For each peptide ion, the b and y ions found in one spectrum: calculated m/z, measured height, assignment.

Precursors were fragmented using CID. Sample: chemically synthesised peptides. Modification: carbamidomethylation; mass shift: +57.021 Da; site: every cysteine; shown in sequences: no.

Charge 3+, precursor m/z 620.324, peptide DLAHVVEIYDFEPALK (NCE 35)
214.65 2 <y4++>
219.11 2 <b4++>
229.12 14 <b2+>
260.20 17 <y2+>
279.17 185 <y5++>
300.16 5 <b3+>
318.18 4 <b6++>
331.23 7 <y3+>
352.70 80 <y6++>
382.70 35 <b7++>
410.22 127 <y7++>
428.29 403 <y4+>
437.21 8 <b4+>
439.24 327 <b8++>
491.75 416 <y8++>
520.77 822 <b9++>
536.28 23 <b5+>
548.29 151 <y9++>
557.33 361 <y5+>
578.29 270 <b10++>
612.81 23 <y10++>
635.35 104 <b6+>
651.82 244 <b11++>
662.35 6 <y11++>
704.40 696 <y6+>
716.34 400 <b12++>
764.39 367 <b7+>
780.41 9 <y13++>
800.39 83 <b14++>
819.42 1000 <y7+>
877.48 997 <b8+>
982.49 279 <y8+>
1040.54 93 <b9+>
1095.57 17 <y9+>
1155.57 72 <b10+>
1224.61 2 <y10+>
1302.64 3 <b11+>
1323.68 1 <y11+>
1431.68 6 <b12+>

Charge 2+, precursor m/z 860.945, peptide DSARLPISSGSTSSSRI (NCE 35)
274.10 1 <b3+>
288.20 2 <y2+>
375.24 4 <y3+>
430.20 43 <b4+>
441.22 1 <y9++>
462.27 5 <y4+>
464.25 1 <b9++>
536.28 1 <b11++>
541.28 1 <y11++>
543.29 25 <b5+>
549.30 9 <y5+>
586.80 2 <b12++>
589.80 7 <y12++>
630.31 2 <b13++>
640.34 4 <b6+>
646.35 6 <y13++>
650.35 7 <y6+>
717.35 1 <b15++>
724.40 11 <y14++>
753.43 38 <b7+>
759.92 22 <y15++>
794.40 87 <y8+>
795.40 167 <b16++>
803.43 1000 <y16++>
840.46 23 <b8+>
881.43 23 <y9+>
927.49 12 <b9+>
968.46 48 <y10+>
984.51 10 <b10+>
1071.54 12 <b11+>
1081.55 8 <y11+>
1172.59 15 <b12+>
1178.60 202 <y12+>
1259.62 13 <b13+>
1291.69 63 <y13+>
1346.65 10 <b14+>
1433.69 9 <b15+>
1447.79 1 <y14+>
1518.82 1 <y15+>

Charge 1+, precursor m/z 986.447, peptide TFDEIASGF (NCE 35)
310.14 3 <y3+>
364.15 66 <b3+>
493.19 105 <b4+>
494.26 46 <y5+>
606.28 571 <b5+>
623.30 38 <y6+>
677.31 258 <b6+>
738.33 38 <y7+>
764.35 244 <b7+>
821.37 1000 <b8+>

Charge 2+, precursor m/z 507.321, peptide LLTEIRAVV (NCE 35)
217.15 16 <y2+>
227.18 196 <b2+>
279.19 1 <y5++>
288.19 8 <y3+>
328.22 46 <b3+>
343.71 3 <y6++>
363.73 7 <b6++>
394.24 107 <y7++>
399.25 56 <b7++>
444.29 79 <y4+>
448.78 1000 <b8++>
450.78 17 <y8++>
457.27 53 <b4+>
557.38 114 <y5+>
570.35 32 <b5+>
686.42 87 <y6+>
726.45 44 <b6+>
787.47 568 <y7+>
797.49 104 <b7+>
896.56 178 <b8+>
900.55 13 <y8+>

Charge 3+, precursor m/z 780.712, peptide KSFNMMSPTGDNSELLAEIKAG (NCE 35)
239.13 1 <b4++>
259.15 5 <y5++>
275.17 94 <y3+>
294.67 3 <y6++>
351.21 5 <y7++>
363.20 5 <b3+>
370.17 6 <b6++>
388.26 70 <y4+>
407.76 7 <y8++>
462.21 8 <b8++>
472.28 11 <y9++>
477.25 42 <b4+>
517.30 110 <y5+>
541.24 12 <b10++>
588.34 266 <y6+>
598.76 25 <b11++>
608.29 34 <b5+>
630.33 29 <y12++>
699.29 62 <b13++>
701.42 168 <y7+>
709.36 15 <y14++>
739.33 127 <b6+>
757.89 108 <y15++>
801.40 70 <y16++>
814.50 91 <y8+>
820.36 88 <b15++>
826.36 115 <b7+>
866.92 10 <y17++>
876.90 200 <b16++>
912.42 185 <b17++>
923.41 7 <b8+>
932.44 16 <y18++>
943.55 31 <y9+>
976.94 375 <b18++>
989.47 48 <y19++>
1024.46 267 <b9+>
1030.58 32 <y10+>
1033.48 1000 <b19++>
1081.48 15 <b10+>
1097.53 580 <b20++>
1106.52 20 <y21++>
1133.05 9 <b21++>
1144.62 9 <y11+>
1196.51 16 <b11+>
1259.65 5 <y12+>
1310.55 10 <b12+>
1316.67 3 <y13+>
1397.58 4 <b13+>
1417.72 1 <y14+>
1514.77 2 <y15+>
1526.62 4 <b14+>
1639.71 2 <b15+>
1752.79 2 <b16+>
1823.83 1 <b17+>
1952.87 1 <b18+>

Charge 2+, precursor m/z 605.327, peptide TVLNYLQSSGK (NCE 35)
201.12 202 <b2+>
204.13 34 <y2+>
291.17 53 <y3+>
310.17 2 <y6++>
314.21 104 <b3+>
378.20 244 <y4+>
428.25 85 <b4+>
505.27 571 <y9++>
506.26 241 <y5+>
554.80 9 <y10++>
591.31 125 <b5+>
619.34 308 <y6+>
704.40 80 <b6+>
782.40 254 <y7+>
832.46 97 <b7+>
896.45 485 <y8+>
919.49 27 <b8+>
1006.52 40 <b9+>
1009.53 1000 <y9+>
1063.54 23 <b10+>
1108.60 1 <y10+>

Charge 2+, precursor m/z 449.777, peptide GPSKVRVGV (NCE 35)
155.08 90 <b2+>
175.11 25 <y2+>
235.14 1 <b5++>
242.11 105 <b3+>
265.18 2 <y5++>
274.18 29 <y3+>
313.19 134 <b6++>
329.22 140 <y6++>
362.73 91 <b7++>
370.21 89 <b4+>
372.74 198 <y7++>
391.24 162 <b8++>
421.27 255 <y8++>
430.28 391 <y4+>
469.28 85 <b5+>
529.35 1000 <y5+>
625.38 76 <b6+>
657.44 375 <y6+>
724.45 15 <b7+>
744.47 398 <y7+>
781.47 11 <b8+>
841.53 1 <y8+>

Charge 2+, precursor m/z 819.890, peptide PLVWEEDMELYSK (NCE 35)
234.14 14 <y2+>
310.21 174 <b3+>
397.21 136 <y3+>
443.20 3 <y7++>
496.29 77 <b4+>
507.73 6 <y8++>
510.29 126 <y4+>
572.25 9 <y9++>
625.33 128 <b5+>
639.33 93 <y5+>
665.29 38 <y10++>
714.82 27 <y11++>
754.38 89 <b6+>
770.38 151 <y6+>
771.36 52 <y12++>
869.40 104 <b7+>
885.40 176 <y7+>
1000.44 33 <b8+>
1014.44 403 <y8+>
1129.49 133 <b9+>
1143.49 517 <y9+>
1242.57 147 <b10+>
1329.57 1000 <y10+>
1405.63 78 <b11+>
1428.64 563 <y11+>
1492.67 26 <b12+>
1541.72 36 <y12+>